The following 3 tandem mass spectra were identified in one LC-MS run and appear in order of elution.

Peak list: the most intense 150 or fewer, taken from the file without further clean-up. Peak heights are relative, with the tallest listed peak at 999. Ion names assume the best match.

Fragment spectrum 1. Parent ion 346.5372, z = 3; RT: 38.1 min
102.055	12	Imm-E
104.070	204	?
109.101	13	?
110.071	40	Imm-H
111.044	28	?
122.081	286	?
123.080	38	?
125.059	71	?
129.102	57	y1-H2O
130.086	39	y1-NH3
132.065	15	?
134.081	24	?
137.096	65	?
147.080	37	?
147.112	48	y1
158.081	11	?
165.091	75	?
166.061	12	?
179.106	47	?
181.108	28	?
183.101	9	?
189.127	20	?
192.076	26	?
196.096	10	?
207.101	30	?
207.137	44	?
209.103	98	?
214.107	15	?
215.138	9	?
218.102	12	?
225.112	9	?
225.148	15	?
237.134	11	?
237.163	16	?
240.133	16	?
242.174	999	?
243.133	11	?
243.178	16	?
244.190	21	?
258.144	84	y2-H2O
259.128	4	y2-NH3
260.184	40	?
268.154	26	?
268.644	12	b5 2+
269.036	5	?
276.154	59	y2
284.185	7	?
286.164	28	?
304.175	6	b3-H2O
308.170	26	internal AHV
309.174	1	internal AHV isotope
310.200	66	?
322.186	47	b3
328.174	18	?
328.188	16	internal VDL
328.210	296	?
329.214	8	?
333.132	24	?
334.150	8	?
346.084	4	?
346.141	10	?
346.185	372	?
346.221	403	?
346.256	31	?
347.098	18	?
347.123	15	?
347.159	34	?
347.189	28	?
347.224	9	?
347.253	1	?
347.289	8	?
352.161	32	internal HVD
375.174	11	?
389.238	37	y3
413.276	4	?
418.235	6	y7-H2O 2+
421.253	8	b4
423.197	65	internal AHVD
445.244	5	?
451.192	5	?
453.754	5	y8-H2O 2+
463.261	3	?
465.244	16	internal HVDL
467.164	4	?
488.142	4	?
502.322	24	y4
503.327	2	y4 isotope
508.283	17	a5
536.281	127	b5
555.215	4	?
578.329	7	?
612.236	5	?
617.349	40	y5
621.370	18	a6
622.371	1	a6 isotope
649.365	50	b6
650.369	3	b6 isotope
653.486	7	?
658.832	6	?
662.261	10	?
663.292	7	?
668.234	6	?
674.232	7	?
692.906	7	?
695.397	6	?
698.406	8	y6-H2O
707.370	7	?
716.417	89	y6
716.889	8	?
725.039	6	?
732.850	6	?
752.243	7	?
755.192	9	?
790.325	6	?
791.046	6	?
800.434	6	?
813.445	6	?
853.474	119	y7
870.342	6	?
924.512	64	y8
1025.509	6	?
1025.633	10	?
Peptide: LAHVDLIEK, near certain
Share of listed intensity explained: 23%
Protein match: DNA-directed RNA polymerases I, II, and III subunit RPABC5 (POLR2L, Q32P78)
Measured neutral mass: 1036.590 Da
Residues whose order the peaks leave open: none

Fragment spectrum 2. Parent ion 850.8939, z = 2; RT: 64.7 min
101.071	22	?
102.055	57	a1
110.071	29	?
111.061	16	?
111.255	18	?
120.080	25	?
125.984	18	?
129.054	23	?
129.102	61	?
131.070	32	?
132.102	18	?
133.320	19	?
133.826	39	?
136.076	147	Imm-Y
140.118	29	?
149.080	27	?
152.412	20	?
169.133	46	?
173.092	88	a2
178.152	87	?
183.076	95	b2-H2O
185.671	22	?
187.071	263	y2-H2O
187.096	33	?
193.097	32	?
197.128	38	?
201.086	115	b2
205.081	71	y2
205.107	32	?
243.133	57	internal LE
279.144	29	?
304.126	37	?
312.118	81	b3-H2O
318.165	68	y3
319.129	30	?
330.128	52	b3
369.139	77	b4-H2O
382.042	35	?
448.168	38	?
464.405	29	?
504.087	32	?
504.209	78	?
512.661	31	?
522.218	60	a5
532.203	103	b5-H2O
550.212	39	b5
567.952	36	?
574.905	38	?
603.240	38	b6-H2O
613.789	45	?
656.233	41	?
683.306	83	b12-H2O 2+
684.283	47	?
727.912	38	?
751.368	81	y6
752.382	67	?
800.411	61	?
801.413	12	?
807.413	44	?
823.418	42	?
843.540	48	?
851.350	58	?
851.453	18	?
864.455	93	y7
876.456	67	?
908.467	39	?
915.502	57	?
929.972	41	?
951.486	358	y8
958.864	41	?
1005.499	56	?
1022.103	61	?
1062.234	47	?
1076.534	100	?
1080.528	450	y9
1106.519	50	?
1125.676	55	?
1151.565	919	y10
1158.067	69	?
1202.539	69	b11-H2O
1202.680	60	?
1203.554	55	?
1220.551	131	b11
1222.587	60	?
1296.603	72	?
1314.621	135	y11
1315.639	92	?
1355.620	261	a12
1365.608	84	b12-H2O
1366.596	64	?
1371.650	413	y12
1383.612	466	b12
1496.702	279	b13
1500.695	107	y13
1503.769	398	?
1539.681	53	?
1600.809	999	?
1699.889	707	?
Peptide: EAEGYAESLRNYLEG, near certain
Share of listed intensity explained: 52%
Measured neutral mass: 1699.773 Da
Residues whose order the peaks leave open: E1-A2, R10-N11, E14-G15

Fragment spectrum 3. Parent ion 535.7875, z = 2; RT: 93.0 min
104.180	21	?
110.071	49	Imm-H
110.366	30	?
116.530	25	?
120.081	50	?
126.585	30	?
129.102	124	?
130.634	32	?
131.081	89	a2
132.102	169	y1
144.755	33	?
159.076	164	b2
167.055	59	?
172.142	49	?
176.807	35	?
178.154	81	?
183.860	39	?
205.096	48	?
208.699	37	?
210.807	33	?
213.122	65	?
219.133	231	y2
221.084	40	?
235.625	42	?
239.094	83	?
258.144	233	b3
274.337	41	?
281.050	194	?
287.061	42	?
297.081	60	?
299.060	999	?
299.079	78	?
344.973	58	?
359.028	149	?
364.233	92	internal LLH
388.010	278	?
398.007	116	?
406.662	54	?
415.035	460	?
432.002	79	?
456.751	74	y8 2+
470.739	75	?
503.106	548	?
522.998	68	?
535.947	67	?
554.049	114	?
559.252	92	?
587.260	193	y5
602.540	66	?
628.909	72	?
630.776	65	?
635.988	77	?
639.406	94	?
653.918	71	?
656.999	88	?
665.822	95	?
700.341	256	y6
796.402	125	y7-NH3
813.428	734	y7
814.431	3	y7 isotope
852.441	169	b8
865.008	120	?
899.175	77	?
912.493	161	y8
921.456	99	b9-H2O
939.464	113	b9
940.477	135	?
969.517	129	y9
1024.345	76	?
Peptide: TGVLLHCQSL, near certain
Share of listed intensity explained: 36%
Protein match: Phosphatidylinositol 3,4,5-trisphosphate-dependent Rac exchanger 1 protein (PREX1, F1N1Q7)
Measured neutral mass: 1069.560 Da
Residues whose order the peaks leave open: H6-Q8

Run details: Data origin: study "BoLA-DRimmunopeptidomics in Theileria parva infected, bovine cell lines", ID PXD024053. Taxonomy: Bos taurus. Sample preparation did not include digestion with a protease.